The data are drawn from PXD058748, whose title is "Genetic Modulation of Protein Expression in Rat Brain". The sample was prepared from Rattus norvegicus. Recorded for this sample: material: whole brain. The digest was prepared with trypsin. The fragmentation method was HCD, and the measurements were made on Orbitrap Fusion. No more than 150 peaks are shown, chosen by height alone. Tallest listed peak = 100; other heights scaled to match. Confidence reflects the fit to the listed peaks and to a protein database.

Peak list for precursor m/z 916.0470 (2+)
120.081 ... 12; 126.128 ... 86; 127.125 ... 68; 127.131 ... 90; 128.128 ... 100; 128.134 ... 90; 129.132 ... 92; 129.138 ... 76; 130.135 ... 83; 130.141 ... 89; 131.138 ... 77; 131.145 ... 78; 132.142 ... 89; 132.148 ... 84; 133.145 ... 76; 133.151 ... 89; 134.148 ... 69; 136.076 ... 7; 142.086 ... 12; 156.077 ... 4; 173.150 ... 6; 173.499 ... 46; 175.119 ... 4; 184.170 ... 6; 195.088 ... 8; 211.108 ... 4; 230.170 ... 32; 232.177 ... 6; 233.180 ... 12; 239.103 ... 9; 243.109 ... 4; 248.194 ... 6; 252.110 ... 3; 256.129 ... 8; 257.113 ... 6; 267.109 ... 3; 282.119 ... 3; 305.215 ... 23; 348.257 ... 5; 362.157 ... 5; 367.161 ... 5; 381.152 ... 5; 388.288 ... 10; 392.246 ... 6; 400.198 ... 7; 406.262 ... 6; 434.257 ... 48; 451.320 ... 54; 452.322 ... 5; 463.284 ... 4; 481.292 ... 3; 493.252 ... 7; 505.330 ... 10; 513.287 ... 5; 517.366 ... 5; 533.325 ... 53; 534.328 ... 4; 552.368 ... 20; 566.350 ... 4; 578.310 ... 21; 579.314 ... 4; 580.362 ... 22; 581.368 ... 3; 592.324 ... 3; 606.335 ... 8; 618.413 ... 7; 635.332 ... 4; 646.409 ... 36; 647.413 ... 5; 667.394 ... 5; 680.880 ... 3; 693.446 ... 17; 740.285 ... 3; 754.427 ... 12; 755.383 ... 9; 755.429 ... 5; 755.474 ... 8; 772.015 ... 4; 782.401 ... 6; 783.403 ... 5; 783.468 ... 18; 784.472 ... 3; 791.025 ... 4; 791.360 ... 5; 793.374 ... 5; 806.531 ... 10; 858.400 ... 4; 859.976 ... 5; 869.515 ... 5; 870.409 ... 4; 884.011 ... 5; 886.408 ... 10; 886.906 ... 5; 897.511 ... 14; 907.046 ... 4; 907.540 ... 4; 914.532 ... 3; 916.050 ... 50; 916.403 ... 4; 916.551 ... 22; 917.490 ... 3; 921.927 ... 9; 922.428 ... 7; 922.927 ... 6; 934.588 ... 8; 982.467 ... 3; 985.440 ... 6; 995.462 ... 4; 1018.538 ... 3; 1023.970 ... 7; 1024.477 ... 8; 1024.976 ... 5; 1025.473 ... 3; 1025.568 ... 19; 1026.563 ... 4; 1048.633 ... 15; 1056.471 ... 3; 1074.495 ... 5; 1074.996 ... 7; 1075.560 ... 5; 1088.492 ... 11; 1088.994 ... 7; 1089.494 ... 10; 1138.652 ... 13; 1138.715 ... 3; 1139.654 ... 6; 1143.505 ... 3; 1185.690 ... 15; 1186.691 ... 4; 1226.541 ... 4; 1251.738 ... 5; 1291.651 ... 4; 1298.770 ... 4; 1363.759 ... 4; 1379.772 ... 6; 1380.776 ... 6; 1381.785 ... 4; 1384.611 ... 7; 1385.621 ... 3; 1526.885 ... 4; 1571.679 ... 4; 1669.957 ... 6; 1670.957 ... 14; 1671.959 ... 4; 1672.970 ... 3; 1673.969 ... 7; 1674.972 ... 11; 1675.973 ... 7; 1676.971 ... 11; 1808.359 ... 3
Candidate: [TMTpro]-EVIHNQLLEK[TMTpro], 99%
Mods: a TMTpro tag on the N-terminus and a TMTpro tag on K10; Theoretical neutral mass: 1830.0860 Da; Precursor error: -3.6 ppm; Order not fixed by the main ion series: none
Fragment assignments: 128.128: reporter ion | 129.132: reporter ion | 128.134: reporter ion | 127.131: reporter ion | 130.141: reporter ion | 132.142: reporter ion | 133.151: reporter ion | 126.128: reporter ion | 132.148: reporter ion | 130.135: reporter ion | 131.145: reporter ion | 131.138: reporter ion | 129.138: reporter ion | 133.145: reporter ion | 134.148: reporter ion | 127.125: reporter ion | 451.320: y1+ | 533.325: b2+ | 916.050: prec++ | 434.257: b1+ | 646.409: b3+ | 305.215: intact tag | 580.362: y2+ | 916.551: prec++ M+1 | 1025.568: b6+ | 783.468: b4+ | 693.446: y3+ | 1048.633: y6+ | 1185.690: y7+ | 897.511: b5+ | 1138.652: b7+ | 806.531: y4+ | 505.330: a2+ | 755.474: a4+ | 934.588: y5+ | 618.413: a3+ | 493.252: IHNQ internal | 1380.776: b9+ | 406.262: a1+ | 1139.654: b7+ M+1 | 452.322: y1+ M+1 | 869.515: a5+ | 513.287: b6++ | 647.413: b3+ M+1 | 1251.738: b8+ | 1186.691: y7+ M+1 | 243.109: NQ internal | 1363.759: b9-NH3+ | 1026.563: b6+ M+1 | 907.540: prec-H2O++ M+1 | 1298.770: y8+ | 907.046: prec-H2O++ | 1381.785: b9+ M+1 | 534.328: b2+ M+1 | 581.368: y2+ M+1 | 252.110: HN internal | 784.472: b4+ M+1